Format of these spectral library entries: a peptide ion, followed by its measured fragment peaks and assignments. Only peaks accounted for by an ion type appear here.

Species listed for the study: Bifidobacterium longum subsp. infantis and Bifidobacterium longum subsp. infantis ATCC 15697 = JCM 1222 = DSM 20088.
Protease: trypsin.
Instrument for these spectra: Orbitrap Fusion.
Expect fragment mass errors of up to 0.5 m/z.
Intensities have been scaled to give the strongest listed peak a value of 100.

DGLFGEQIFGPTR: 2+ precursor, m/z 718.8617
430.29: 100 y4
577.33: 75 y5
1007.55: 68 b9
1004.59: 62 y9
860.48: 48 b8
576.31: 36 y10++
1008.52: 29 b9 isotope
818.55: 26 y7
1005.58: 25 y9 isotope
690.44: 25 y6
1151.64: 23 y10
1064.53: 18 b10
373.24: 18 y3
578.36: 17 y5 isotope
431.28: 17 y4 isotope
989.54: 14 b9-H2O
286.15: 13 b3
619.35: 12 b6
1152.66: 11 y10 isotope
947.55: 11 y8
819.44: 9 y7 isotope
747.36: 9 b7
842.49: 8 b8-H2O
1065.59: 8 b10 isotope
433.21: 7 b4
601.35: 7 b6-H2O
709.94: 7 precursor-H2O++
691.44: 7 y6 isotope
632.87: 6 y11++
948.52: 5 y8 isotope
1046.52: 4 b10-H2O
1262.66: 4 b12
979.61: 4 a9
490.26: 4 b5
748.40: 3 b7 isotope
620.29: 3 b6 isotope
1263.67: 3 b12 isotope
Conf.: very high

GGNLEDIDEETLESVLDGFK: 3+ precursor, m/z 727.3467
579.38: 100 y5
765.48: 94 y7
792.36: 87 b15-H2O++
894.50: 80 y8
466.28: 64 y4
699.38: 62 b7
857.91: 53 b16++
634.79: 39 b12-H2O++
580.38: 37 y5 isotope
708.30: 37 b13++
895.47: 34 y8 isotope
678.42: 33 y6
766.47: 31 y7 isotope
1173.54: 30 b11
919.99: 28 y16++
1017.46: 27 b19++
351.17: 22 y3
471.24: 21 b5
801.31: 18 b15++
467.23: 17 y4 isotope
1174.54: 17 b11 isotope
683.83: 16 y12++
876.48: 16 y8-H2O
1072.48: 15 b10
814.35: 14 b8
943.36: 14 b9
1008.52: 14 b19-H2O++
Conf.: very high

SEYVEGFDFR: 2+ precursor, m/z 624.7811
770.40: 100 y6
641.37: 74 y5
1032.54: 50 y8
869.48: 42 y7
608.30: 41 b5
380.17: 35 b3
771.37: 35 y6 isotope
479.24: 35 b4
516.77: 28 y8++
437.22: 25 y3
1033.54: 24 y8 isotope
870.44: 21 y7 isotope
642.39: 19 y5 isotope
322.18: 16 y2
812.35: 14 b7
927.44: 13 b8
590.30: 13 b5-H2O
615.79: 13 precursor-H2O++
584.33: 12 y4
217.10: 12 b2
609.33: 10 b5 isotope
451.22: 10 a4
362.17: 9 b3-H2O
480.23: 6 b4 isotope
813.38: 6 b7 isotope
665.28: 6 b6
1074.45: 6 b9
381.13: 5 b3 isotope
794.38: 4 b7-H2O
585.24: 4 y4 isotope
928.44: 3 b8 isotope
752.38: 3 y6-H2O
591.32: 3 b5-H2O isotope
189.06: 3 a2
Conf.: very high